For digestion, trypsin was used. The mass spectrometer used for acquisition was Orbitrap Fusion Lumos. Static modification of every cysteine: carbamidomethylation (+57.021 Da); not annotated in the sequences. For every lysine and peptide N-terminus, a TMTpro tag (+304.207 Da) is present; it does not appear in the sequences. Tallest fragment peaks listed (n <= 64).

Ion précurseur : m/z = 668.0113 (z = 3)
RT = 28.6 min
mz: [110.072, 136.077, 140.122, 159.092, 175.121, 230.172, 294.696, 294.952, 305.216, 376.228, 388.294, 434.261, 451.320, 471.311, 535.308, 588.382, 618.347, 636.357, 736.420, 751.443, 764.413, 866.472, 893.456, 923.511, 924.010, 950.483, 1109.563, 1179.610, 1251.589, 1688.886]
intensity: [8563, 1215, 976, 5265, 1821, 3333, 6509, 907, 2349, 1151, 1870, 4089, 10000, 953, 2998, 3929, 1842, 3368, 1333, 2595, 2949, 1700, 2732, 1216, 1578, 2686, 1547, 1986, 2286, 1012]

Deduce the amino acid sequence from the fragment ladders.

Converting the precursor at m/z 668.0113 (3+) to neutral mass gives 2001.012 Da.

Series: y; read from: C-terminus; start: water plus a proton (19.018):
y1 451.320: +432.302 = K(+304.21)
y2 588.382: +137.062 = H
y3 751.443: +163.061 = Y
y4 866.472: +115.029 = D
y6 1109.563: +243.091 = a gap that fits D + Q, or E + N, or G + W (order open)
Subtract the last y ion from the whole peptide (MH+): 892.46 = unidentified residues

b ions read from the N-terminal end; the starting point is a proton (1.007):
b1 434.261: +433.254 = E with the terminal +304.21
b2 535.308: +101.047 = T
b3 636.357: +101.049 = T
b4 764.413: +128.056 = Q
b5 893.456: +129.043 = E
b6 950.483: +57.027 = G
b8 1251.589: +301.106 = a gap that fits D + W (order open)
Between the last b ion and the whole peptide (MH+ - H2O): 732.42 = unidentified residues

Joining the ladders at b 950.483 and y 866.472: 186.07 = W

Peptide match ETTQEGWDYHK; calc. mass 2001.009 Da.

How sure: confident, 99%
Marked peaks:
451.320 → y(1)
110.072 → immonium H
294.696 → y(2)^2
159.092 → immonium W
434.261 → b(1)
588.382 → y(2)
636.357 → b(3)
535.308 → b(2)
764.413 → b(4)
893.456 → b(5)
950.483 → b(6)
751.443 → y(3)
305.216 → tag ion
1251.589 → b(8)
618.347 → b(3)-H2O
866.472 → y(4)
1109.563 → y(6)
736.420 → a(4)
136.077 → immonium Y
376.228 → y(3)^2